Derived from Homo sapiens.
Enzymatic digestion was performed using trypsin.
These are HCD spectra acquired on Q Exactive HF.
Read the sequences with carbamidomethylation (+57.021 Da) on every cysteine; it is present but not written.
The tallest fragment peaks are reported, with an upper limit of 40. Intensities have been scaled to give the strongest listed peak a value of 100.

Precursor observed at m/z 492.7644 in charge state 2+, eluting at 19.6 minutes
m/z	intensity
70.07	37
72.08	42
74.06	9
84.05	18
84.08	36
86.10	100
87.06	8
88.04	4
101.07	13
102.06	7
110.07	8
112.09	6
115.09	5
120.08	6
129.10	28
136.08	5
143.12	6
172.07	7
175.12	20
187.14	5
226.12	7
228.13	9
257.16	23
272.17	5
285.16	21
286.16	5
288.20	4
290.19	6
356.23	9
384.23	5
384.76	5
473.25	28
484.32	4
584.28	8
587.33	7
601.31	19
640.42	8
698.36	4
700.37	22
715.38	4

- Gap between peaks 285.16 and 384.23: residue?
  That is a gap of 99.07, so it matches valine (V) (residue mass 99.07).

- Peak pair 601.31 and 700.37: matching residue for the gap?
  They sit 99.06 apart, and that matches valine (V) (residue mass 99.07).

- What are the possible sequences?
  QGVVMTPPR
Probability: 85%

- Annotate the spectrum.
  {"imm P": 70.07, "imm V": 72.08, "imm T": 74.06, "imm Q-NH3": 84.05, "a1": 101.07, "imm R-NH3": 112.09, "y1": 175.12, "a3": 257.16, "y2": 272.17, "b3": 285.16, "a4": 356.23, "b4": 384.23, "y5-NH3": 584.28, "y5": 601.31, "y6": 700.37}